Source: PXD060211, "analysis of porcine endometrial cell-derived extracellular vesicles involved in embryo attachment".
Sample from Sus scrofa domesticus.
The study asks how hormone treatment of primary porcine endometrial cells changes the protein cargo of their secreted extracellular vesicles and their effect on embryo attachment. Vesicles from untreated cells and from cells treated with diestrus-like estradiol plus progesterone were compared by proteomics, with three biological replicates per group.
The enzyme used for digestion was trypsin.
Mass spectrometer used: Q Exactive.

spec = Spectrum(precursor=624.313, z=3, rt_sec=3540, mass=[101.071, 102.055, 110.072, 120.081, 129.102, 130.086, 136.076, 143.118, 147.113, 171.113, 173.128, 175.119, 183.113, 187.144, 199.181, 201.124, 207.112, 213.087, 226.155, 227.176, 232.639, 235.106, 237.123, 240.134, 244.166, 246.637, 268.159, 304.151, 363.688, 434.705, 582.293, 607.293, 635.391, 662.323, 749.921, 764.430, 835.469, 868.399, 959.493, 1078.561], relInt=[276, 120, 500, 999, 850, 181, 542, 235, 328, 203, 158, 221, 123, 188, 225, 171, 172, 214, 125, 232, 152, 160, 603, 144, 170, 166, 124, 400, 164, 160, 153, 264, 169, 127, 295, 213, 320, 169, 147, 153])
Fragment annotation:
147.11: y1 +K
246.64: b4++
607.29: b5 +D
304.15: b5++
868.40: b7 +FN
434.71: b7++
129.10: y1-H2O
130.09: y1-NH3
101.07: Imm-Q
110.07: Imm-H
120.08: Imm-F
Peptide candidates:
  (fo)-RLGHDFNPDVQAAFQK, 30%
  anything else, 70%
Precursor neutral mass: 1869.917 Da